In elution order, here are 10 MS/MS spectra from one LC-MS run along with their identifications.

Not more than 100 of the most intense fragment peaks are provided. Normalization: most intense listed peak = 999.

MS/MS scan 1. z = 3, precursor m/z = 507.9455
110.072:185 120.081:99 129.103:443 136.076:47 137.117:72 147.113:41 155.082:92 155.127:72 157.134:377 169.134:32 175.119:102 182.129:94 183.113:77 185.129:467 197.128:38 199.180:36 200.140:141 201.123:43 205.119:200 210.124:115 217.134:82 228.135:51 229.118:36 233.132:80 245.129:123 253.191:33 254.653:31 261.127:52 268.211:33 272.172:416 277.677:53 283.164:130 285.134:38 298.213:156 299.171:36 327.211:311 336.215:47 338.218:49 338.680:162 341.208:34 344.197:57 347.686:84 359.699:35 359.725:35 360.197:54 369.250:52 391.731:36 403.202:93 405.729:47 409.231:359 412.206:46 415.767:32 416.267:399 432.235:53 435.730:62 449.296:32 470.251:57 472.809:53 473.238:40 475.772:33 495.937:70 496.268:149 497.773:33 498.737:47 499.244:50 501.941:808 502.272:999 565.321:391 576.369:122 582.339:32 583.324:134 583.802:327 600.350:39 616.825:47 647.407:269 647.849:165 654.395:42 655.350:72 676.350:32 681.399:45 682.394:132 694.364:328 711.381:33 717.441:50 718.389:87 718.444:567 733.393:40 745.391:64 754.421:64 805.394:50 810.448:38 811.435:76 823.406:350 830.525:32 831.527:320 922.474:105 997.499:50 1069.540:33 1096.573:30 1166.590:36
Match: QVKPFVEEGVHPR [99%]
Calculated mass: 1520.8100 Da
Bonds covered: 11 of 12
Fragment annotation:
mz,ion
502.272,precursor-NH3³⁺
501.941,precursor-H2O³⁺
272.172,y2
565.321,y5
409.231,y3
823.406,y7
694.364,y6
583.802,y10²⁺
205.119,y3²⁺
110.072,H immonium
647.849,y11²⁺
338.680,y6-H2O²⁺
200.140,a2
583.324,b5-NH3
682.394,b6-NH3
283.164,y5²⁺
245.129,internal PF
210.124,b2-H2O
922.474,y8
175.119,y1
120.081,F immonium
403.202,y7-H2O²⁺
347.686,y6²⁺
217.134,internal PF-CO
811.435,b7-NH3
344.197,internal PFV
470.251,b8-H2O²⁺
432.235,y11³⁺
228.135,b2
805.394,y7-H2O
997.499,b9-NH3
338.218,b3-H2O
405.729,b7-H2O²⁺
616.825,b11-H2O²⁺
412.206,y7²⁺
201.123,internal VE-CO
473.238,internal PFVE
600.350,b5
810.448,b7-H2O
229.118,internal VE
1166.590,y10
341.208,b6-H2O²⁺
1069.540,y9
676.350,y6-H2O
582.339,b5-H2O
254.653,y4²⁺
1096.573,b10-NH3

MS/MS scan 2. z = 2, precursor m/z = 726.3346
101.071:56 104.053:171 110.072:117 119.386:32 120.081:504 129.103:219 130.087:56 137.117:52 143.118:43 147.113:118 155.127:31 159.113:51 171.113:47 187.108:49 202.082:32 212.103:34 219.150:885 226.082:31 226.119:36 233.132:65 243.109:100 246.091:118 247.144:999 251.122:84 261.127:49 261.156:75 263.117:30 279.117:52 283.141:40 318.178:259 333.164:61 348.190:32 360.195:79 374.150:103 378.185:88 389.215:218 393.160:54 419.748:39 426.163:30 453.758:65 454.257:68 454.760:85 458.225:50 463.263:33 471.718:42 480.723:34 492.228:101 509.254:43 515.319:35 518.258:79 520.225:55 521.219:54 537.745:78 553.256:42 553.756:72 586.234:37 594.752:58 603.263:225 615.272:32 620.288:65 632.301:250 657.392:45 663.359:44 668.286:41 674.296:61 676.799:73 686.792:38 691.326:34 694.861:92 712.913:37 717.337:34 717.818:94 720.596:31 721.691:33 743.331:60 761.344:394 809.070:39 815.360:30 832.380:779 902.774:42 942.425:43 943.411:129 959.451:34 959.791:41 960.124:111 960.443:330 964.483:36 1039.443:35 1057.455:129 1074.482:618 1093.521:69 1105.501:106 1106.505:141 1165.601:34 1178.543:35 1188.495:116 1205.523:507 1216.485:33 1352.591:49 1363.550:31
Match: VFMNQAENEAGNK [99%]
Calculated mass: 1450.6511 Da
Bonds covered: 12 of 12
Fragment annotation:
mz,ion
247.144,b2
219.150,a2
832.380,y8
1074.482,y10
1205.523,y11
120.081,F immonium
761.344,y7
960.443,y9
318.178,y3
632.301,y6
603.263,y11²⁺
129.103,y1-H2O
389.215,y4
104.053,M immonium
943.411,y9-NH3
1057.455,y10-NH3
147.113,y1
246.091,internal MN
1188.495,y11-NH3
374.150,internal MNQ
492.228,b4
243.109,internal NQ
717.818,precursor-NH3²⁺
378.185,b3
251.122,internal FM-CO
518.258,y5
537.745,y10²⁺
261.156,y2
676.799,y12²⁺
620.288,b5
674.296,b6-NH3
743.331,y7-H2O
594.752,y11-NH3²⁺
101.071,Q immonium
130.087,y1-NH3
521.219,internal FMNQ
393.160,internal FMN
279.117,internal FM
1352.591,y12
942.425,y9-H2O
471.718,y9-H2O²⁺
668.286,y12-NH3²⁺
480.723,y9²⁺
691.326,b6
615.272,y6-NH3
815.360,y8-NH3

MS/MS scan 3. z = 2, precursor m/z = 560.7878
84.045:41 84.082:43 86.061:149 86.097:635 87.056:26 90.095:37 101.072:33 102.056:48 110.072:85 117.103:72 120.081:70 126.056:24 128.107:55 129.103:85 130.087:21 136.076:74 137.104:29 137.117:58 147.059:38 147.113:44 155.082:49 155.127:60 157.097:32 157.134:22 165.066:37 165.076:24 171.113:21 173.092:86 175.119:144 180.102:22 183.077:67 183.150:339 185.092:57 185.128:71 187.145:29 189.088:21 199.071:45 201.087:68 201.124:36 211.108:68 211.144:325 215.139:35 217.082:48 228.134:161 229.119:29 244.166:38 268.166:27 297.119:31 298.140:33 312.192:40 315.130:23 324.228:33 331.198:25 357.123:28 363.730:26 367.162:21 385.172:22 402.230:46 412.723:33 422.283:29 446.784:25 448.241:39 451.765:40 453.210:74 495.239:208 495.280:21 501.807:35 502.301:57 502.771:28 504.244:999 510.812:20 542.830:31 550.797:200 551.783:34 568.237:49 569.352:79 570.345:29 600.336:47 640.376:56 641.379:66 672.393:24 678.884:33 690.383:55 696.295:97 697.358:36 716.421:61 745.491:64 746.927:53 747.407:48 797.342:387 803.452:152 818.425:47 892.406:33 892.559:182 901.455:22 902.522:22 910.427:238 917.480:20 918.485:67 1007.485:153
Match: IPLTQDYDR [99%]
Calculated mass: 1119.5560 Da
Bonds covered: 7 of 8
Fragment annotation:
mz,ion
504.244,y8²⁺
86.097,L/I immonium
797.342,y6
183.150,a2
211.144,b2
910.427,y7
495.239,y8-H2O²⁺
1007.485,y8
175.119,y1
696.295,y5
136.076,Y immonium
453.210,y3
568.237,y4
84.045,Q-NH3 immonium
312.192,internal PLT
215.139,internal LT
551.783,precursor-H2O²⁺
101.072,Q immonium
324.228,b3
187.145,internal LT-CO

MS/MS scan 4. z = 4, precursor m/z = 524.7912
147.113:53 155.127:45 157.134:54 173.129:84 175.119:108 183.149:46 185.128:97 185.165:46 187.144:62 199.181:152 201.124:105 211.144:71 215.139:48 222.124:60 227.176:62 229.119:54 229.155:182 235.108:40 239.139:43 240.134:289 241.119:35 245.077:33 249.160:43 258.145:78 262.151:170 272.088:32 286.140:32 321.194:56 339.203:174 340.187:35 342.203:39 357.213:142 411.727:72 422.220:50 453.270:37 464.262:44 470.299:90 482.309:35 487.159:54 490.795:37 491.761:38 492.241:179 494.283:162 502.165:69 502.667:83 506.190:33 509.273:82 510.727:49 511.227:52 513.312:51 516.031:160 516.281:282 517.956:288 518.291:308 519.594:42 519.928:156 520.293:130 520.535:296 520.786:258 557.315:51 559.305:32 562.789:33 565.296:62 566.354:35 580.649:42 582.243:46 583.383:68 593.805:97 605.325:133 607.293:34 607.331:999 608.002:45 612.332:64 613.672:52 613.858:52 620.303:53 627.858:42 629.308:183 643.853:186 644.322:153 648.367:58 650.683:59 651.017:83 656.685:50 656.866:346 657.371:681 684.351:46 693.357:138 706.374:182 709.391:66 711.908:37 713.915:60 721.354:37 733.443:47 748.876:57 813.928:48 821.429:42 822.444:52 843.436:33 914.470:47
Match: KEVIIQKDEVAHTLTESR [99%]
Calculated mass: 2095.1273 Da
Bonds covered: 14 of 17
Fragment annotation:
mz,ion
520.535,precursor-NH3⁴⁺
240.134,b2-H2O
520.786,precursor-NH3⁴⁺ isotope
629.308,y11²⁺
706.374,y6
492.241,y4
339.203,b3-H2O
262.151,y2
357.213,b3
693.357,y12²⁺
605.325,y5
175.119,y1
470.299,b4
258.145,b2
583.383,b5
612.332,b16³⁺
748.876,y13-NH3²⁺
620.303,y11-H2O²⁺
613.672,y16³⁺
656.685,y17³⁺
422.220,y7²⁺
813.928,y14²⁺
914.470,y8
684.351,y12-H2O²⁺
464.262,b12³⁺
580.649,y15³⁺
342.203,internal EVI
453.270,b4-NH3
566.354,b5-NH3
241.119,b2-NH3
340.187,b3-NH3
562.789,y10-H2O²⁺
843.436,y7

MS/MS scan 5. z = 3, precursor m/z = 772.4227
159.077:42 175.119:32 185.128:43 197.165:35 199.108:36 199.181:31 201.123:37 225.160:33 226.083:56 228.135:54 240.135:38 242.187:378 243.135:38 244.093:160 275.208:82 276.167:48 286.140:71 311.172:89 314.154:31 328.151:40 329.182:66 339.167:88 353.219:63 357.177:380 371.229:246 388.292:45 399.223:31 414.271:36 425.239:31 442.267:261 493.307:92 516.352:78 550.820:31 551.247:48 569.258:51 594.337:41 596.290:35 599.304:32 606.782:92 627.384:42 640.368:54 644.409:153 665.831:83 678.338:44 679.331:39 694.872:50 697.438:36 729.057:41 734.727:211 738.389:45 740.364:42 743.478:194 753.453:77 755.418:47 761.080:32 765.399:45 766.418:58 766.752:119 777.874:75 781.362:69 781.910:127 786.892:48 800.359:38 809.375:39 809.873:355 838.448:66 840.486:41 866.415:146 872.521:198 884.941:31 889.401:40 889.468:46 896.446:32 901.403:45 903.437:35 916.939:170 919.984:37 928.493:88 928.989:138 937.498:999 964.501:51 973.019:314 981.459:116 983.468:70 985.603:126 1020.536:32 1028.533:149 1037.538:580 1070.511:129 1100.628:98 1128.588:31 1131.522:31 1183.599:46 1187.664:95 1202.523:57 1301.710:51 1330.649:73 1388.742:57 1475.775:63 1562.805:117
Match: LKEAPTLSSSNSDLEVQQLKK [99%]
Calculated mass: 2314.2380 Da
Bonds covered: 18 of 20
Fragment annotation:
mz,ion
937.498,y17²⁺
1037.538,y19²⁺
357.177,internal EVQ
242.187,b2
973.019,y18²⁺
442.267,b4
371.229,b3
734.727,y20³⁺
872.521,y7
743.478,y6
644.409,y5
1028.533,y19-H2O²⁺
928.989,y17-NH3²⁺
781.910,y14²⁺
985.603,y8
766.752,precursor-NH3³⁺
1562.805,y14
1100.628,y9
1187.664,y10
493.307,y8²⁺
311.172,internal KEA-H2O
928.493,y17-H2O²⁺
339.167,internal EVQ-H2O
665.831,b13²⁺
275.208,y2
516.352,y4
753.453,b7
1330.649,b13
838.448,y15²⁺
329.182,internal KEA
1475.775,y13
353.219,b3-H2O
766.418,precursor-H2O³⁺
1388.742,y12
228.135,internal VQ
640.368,b6
1301.710,y11
694.872,y12²⁺
786.892,b15²⁺
388.292,y3
738.389,y13²⁺
627.384,y5-NH3
840.486,b8
594.337,y10²⁺
243.135,internal LE
201.123,internal LS
414.271,a4
199.108,internal PT
225.160,b2-NH3
599.304,b12-H2O²⁺
1128.588,b11
425.239,b4-NH3
399.223,internal PTLS
550.820,y9²⁺

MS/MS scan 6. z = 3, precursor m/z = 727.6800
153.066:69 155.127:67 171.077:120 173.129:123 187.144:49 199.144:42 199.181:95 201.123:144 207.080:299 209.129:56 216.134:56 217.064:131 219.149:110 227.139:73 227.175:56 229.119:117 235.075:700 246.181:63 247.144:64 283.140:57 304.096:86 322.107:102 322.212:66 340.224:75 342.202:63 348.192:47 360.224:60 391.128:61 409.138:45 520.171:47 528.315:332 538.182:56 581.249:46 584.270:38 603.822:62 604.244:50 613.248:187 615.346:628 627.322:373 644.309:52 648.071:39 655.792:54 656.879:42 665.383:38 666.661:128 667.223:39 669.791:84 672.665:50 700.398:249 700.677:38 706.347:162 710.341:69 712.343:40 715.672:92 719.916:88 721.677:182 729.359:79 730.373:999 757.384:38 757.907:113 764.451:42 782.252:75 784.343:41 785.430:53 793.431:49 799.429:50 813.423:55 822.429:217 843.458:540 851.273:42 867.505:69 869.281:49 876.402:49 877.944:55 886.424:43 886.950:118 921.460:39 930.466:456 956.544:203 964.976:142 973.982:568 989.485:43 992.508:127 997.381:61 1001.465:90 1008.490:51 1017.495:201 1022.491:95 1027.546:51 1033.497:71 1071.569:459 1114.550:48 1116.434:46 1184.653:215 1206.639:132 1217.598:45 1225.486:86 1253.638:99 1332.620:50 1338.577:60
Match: M[Oxidation]SSSEEDSKIDLLDSPANVK [99%]
Calculated mass: 2180.0155 Da
Bonds covered: 18 of 19
Fragment annotation:
mz,ion
730.373,y7
235.075,b2
615.346,y6
973.982,y18²⁺
843.458,y8
1071.569,y10
930.466,y17²⁺
528.315,y5
207.080,a2
700.398,y13²⁺
822.429,y15²⁺
1184.653,y11
956.544,y9
1017.495,y19²⁺
613.248,b11²⁺
721.677,precursor-H2O³⁺
706.347,precursor-CH4SO³⁺
201.123,internal ID-CO
964.976,y18-H2O²⁺
217.064,b2-H2O
171.077,b2-CH4SO
886.950,y16²⁺
229.119,internal ID
757.907,y14²⁺
322.107,b3
199.181,internal LL-CO
1225.486,b11
304.096,b3-H2O
669.791,b12²⁺
782.252,b7
342.202,internal IDL
246.181,y2
997.381,b9
391.128,b4-H2O
360.224,y3
1338.577,b12
283.140,internal PAN
216.134,y4²⁺
227.175,internal LL
538.182,b5
813.423,y15-H2O²⁺
877.944,y16-H2O²⁺
1008.490,y19-H2O²⁺
604.244,b11-H2O²⁺
869.281,b8
520.171,b5-H2O
409.138,b4
656.879,y12²⁺
851.273,b8-H2O
667.223,b6
921.460,y17-H2O²⁺

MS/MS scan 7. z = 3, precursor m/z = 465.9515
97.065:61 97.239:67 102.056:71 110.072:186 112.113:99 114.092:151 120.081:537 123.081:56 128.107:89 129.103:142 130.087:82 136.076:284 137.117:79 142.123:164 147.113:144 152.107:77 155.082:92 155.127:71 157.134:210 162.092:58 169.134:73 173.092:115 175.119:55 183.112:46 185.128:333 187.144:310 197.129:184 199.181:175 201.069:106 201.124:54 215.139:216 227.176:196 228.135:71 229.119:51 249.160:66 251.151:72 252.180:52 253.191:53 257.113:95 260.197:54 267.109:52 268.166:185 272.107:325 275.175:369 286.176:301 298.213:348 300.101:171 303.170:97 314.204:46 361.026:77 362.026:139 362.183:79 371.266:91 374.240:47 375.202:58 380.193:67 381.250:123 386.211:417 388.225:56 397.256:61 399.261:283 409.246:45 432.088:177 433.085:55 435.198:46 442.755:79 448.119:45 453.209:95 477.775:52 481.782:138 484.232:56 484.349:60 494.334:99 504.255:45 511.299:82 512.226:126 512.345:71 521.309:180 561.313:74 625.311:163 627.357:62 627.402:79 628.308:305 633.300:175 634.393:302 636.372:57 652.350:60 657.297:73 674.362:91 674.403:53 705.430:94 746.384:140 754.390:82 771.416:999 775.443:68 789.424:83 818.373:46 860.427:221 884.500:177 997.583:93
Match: LTALLLPYNHIK [99%]
Calculated mass: 1394.8286 Da
Bonds covered: 10 of 11
Fragment annotation:
mz,ion
771.416,y6
386.211,y6²⁺
298.213,internal ALL
187.144,a2
286.176,b3
136.076,Y immonium
399.261,b4
215.139,b2
110.072,H immonium
268.166,b3-H2O
197.129,b2-H2O
884.500,y7
625.311,internal PYNHI
147.113,y1
129.103,y1-H2O
512.226,internal PYNH
381.250,b4-H2O
494.334,b5-H2O
997.583,y8
371.266,a4
674.362,y5
754.390,y6-NH3
511.299,y4
130.087,y1-NH3
442.755,y7²⁺
512.345,b5
397.256,y3
484.349,a5
260.197,y2

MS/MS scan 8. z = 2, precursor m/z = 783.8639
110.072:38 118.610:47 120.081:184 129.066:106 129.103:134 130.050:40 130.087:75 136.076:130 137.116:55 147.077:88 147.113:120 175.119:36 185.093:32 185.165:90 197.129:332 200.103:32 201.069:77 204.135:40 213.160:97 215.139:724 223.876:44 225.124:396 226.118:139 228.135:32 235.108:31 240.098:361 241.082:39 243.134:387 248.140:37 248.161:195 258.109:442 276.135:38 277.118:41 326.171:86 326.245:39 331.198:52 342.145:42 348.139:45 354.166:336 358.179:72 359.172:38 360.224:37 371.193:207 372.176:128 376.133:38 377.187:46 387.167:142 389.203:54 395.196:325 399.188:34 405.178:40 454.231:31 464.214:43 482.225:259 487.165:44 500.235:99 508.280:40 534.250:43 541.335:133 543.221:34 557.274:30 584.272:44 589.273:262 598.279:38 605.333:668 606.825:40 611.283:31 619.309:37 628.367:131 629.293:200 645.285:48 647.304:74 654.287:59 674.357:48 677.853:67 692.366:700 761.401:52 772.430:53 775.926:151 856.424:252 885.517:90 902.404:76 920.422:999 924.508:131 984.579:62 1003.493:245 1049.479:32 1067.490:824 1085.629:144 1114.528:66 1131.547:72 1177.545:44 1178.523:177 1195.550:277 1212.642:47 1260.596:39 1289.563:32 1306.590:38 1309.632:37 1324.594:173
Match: ELEQFC[Nethylmaleimide]SPIM[Oxidation]TK [99%]
Calculated mass: 1565.7106 Da
Bonds covered: 10 of 11
Fragment annotation:
mz,ion
920.422,y7
1067.490,y8
215.139,a2
692.366,y6
605.333,y5
258.109,internal EQ
225.124,b2-H2O
243.134,b2
240.098,internal EQ-H2O
354.166,b3-H2O
395.196,y3
1195.550,y9
589.273,y9-H2O²⁺
482.225,b4-H2O
856.424,y7-CH4SO
1003.493,y8-CH4SO
371.193,internal LEQ
629.293,b5-H2O
248.161,y2
120.081,F immonium
1178.523,y9-NH3
1324.594,y10
387.167,internal EQF-H2O
129.103,y1-H2O
541.335,y5-CH4SO
628.367,y6-CH4SO
372.176,b3
147.113,y1
500.235,b4
902.404,y7-H2O
130.087,y1-NH3
647.304,b5
1131.547,y9-CH4SO
358.179,internal PIM[Oxidation]
654.287,y10-NH3²⁺
331.198,y3-CH4SO
674.357,y6-H2O
377.187,y3-H2O
348.139,internal FC[Nethylmaleimide]-CO
1177.545,y9-H2O
534.250,y8²⁺
405.178,internal EQF
508.280,y4
1260.596,y10-CH4SO
376.133,internal FC[Nethylmaleimide]
1306.590,y10-H2O
276.135,internal QF
598.279,y9²⁺
248.140,internal QF-CO
619.309,a5
1049.479,y8-H2O
185.093,internal SP

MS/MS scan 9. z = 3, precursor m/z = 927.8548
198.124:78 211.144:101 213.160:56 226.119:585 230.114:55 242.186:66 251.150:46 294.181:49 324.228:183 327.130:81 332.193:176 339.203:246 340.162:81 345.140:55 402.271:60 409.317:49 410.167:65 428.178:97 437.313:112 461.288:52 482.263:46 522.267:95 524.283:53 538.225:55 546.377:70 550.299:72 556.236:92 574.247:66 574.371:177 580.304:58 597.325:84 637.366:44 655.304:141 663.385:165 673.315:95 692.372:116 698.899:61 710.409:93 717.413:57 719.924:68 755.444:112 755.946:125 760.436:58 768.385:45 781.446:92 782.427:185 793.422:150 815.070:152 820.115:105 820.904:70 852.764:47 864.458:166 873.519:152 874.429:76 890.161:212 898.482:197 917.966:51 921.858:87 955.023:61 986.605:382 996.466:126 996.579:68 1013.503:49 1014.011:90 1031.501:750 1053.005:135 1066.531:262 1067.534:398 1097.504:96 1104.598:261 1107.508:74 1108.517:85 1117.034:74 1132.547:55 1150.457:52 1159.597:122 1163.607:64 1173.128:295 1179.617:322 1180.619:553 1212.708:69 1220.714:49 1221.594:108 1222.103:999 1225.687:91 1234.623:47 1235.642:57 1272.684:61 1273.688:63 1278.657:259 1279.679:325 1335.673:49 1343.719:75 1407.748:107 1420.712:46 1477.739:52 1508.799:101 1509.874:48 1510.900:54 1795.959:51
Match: IPIIHGELIPNQLALKPTESVADGQK [99%]
Calculated mass: 2780.5436 Da
Bonds covered: 14 of 25
Fragment annotation:
mz,ion
1031.501,y10
986.605,b9
1173.128,y22²⁺
1104.598,y21²⁺
890.161,y25³⁺
898.482,y17²⁺
324.228,b3
574.371,b5
332.193,y3
663.385,b12²⁺
873.519,b8
755.946,b14²⁺ isotope
1159.597,y11
755.444,b14²⁺
437.313,b4
820.115,y23³⁺
211.144,b2
1225.687,b23²⁺
921.858,precursor-H2O³⁺
340.162,internal PNQ
1343.719,y13
546.377,a5
719.924,b13²⁺
1273.688,y12 isotope
955.023,y18²⁺
1272.684,y12
580.304,y11²⁺
760.436,b7
524.283,internal PNQLA
461.288,internal PIIH
1795.959,y17
409.317,a4
1509.874,b14
637.366,internal PNQLAL

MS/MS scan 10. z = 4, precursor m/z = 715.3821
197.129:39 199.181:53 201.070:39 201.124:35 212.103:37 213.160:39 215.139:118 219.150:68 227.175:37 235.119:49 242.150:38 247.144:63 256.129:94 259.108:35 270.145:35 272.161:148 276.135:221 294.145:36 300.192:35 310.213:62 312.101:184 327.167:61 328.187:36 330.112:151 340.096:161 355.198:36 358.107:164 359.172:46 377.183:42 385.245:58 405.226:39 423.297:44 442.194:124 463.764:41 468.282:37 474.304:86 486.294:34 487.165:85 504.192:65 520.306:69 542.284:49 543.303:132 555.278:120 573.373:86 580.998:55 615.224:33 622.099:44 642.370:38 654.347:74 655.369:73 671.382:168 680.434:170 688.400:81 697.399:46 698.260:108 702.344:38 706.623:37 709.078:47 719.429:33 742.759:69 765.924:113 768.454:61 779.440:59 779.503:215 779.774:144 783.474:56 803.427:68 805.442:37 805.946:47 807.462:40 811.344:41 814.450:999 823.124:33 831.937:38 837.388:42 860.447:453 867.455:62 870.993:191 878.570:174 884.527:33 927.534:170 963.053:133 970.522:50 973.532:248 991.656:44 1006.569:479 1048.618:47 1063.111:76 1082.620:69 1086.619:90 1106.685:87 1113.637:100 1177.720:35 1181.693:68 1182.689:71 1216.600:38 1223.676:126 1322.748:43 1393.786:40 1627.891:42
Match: EC[Nethylmaleimide]FQTISALLPHAVHLIGDDVSLVR [99%]
Calculated mass: 2857.4796 Da
Bonds covered: 19 of 24
Fragment annotation:
mz,ion
814.450,y15²⁺
1006.569,y19²⁺
860.447,y8
973.532,y9
276.135,internal FQ
870.993,y16²⁺
927.534,y17²⁺
671.382,y19³⁺
358.107,b2
340.096,b2-H2O
330.112,a2
272.161,internal ISA
963.053,y18²⁺
543.303,y15³⁺
1223.676,y11
215.139,internal TI
765.924,y14²⁺
1113.637,y21²⁺
1086.619,y10
573.373,y5
474.304,y4
487.165,b3-H2O
688.400,y6
1063.111,y20²⁺
655.369,internal PHAVHL
742.759,y21³⁺
803.427,y7
504.192,internal C[Nethylmaleimide]FQ
385.245,internal ISAL
580.998,y16³⁺
199.181,internal LL-CO
542.284,internal PHAVH
235.119,internal PH
709.078,y20³⁺
805.946,y15-H2O²⁺ isotope
359.172,internal FQT-H2O
697.399,y13²⁺
1322.748,y12
377.183,internal FQT
1627.891,y15
1393.786,y13
197.129,internal TI-H2O
213.160,internal LV
405.226,internal PHAV
642.370,y18³⁺
805.442,y15-H2O²⁺
227.175,internal LL
201.124,internal IS
300.192,internal VSL
615.224,b4-H2O

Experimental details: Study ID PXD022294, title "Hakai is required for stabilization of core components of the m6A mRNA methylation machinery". The sample comes from Drosophila melanogaster. The sample: strain: S2R+; material: cells; silac mix: Hakai knockdown (heavy) vs lacZ control knockdown (light), forward. enzyme=trypsin. Mass spectrometer Q Exactive Plus, fragmentation HCD.